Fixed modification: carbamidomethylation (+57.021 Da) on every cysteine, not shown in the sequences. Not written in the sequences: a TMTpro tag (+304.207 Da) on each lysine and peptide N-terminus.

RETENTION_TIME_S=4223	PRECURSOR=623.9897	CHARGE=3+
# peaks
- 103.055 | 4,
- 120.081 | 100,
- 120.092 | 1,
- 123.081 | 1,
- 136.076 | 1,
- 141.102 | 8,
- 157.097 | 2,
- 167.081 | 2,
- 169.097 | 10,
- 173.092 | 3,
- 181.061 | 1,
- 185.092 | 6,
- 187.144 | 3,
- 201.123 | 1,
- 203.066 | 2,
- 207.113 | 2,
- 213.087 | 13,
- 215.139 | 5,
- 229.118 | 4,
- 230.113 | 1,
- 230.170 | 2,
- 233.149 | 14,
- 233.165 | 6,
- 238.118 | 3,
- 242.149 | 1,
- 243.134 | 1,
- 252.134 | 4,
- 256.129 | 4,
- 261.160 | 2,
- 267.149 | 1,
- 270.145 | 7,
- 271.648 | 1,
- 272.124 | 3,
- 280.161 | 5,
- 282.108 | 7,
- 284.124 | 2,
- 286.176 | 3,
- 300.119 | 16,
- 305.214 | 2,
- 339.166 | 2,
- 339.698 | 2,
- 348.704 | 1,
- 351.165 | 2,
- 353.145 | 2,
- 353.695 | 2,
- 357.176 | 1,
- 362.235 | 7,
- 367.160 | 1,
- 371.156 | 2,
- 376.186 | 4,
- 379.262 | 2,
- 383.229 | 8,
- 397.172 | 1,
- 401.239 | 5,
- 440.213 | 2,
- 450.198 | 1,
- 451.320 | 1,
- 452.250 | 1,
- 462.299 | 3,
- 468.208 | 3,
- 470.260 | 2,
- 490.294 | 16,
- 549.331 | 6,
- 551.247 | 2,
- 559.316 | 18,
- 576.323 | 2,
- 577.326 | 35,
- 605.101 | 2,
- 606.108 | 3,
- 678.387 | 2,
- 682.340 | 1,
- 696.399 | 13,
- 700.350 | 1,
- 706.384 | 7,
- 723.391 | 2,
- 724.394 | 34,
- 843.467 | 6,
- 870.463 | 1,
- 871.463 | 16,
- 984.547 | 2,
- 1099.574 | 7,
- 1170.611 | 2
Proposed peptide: GQSFFIDAPDSPATL
Est. probability: 99%
Mods: only the fixed ones; Formula: C79[13C]7H129N17[15N]2O27; Explained intensity: 87%; Cleavages seen: 10 of 14; Source protein: Cytosolic Fe-S cluster assembly factor NUBP1 (NUBP1, P53384); Specificity: one end was not made by the enzyme; Order taken from the database: P9-S11, P12-A13, T14-L15
Annotation:
- 233.149: y(2)
- 401.239: y(4)
- 700.350: y(7)
- 362.235: b(1)
- 490.294: b(2)
- 577.326: b(3)
- 724.394: b(4)
- 871.463: b(5)
- 984.547: b(6)
- 1099.574: b(7)
- 1170.611: b(8)
- 215.139: y(2)-H2O
- 286.176: y(3)-H2O
- 383.229: y(4)-H2O
- 470.260: y(5)-H2O
- 682.340: y(7)-H2O
- 559.316: b(3)-H2O
- 706.384: b(4)-H2O
- 462.299: a(2)
- 549.331: a(3)
- 696.399: a(4)
- 843.467: a(5)
- 141.102: AP-CO internal
- 157.097: SP-CO internal
- 167.081: SP-H2O internal
- 169.097: AP internal
- 173.092: AT internal
- 185.092: SP internal
- 201.123: ID-CO internal
- 203.066: DS internal
- 213.087: PD internal
- 229.118: ID internal
- 233.165: FI-CO internal
- 238.118: SPA-H2O internal
- 252.134: PAT-H2O internal
- 256.129: SPA internal
- 261.160: FI internal
- 270.145: PAT internal
- 282.108: PDS-H2O internal
- 284.124: DAP internal
- 300.119: PDS internal
- 357.176: SPAT internal
- 371.156: APDS internal
- 376.186: FID internal
- 397.172: PDSP internal
- 468.208: PDSPA internal
- 120.081: imm F
- 305.214: whole tag

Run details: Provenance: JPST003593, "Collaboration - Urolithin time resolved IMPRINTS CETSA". The sample analysed here came from Homo sapiens. The sample: strain: HEK293; material: cells; fraction: 8. Enzyme: trypsin. Instrument: Q Exactive; fragmentation: HCD.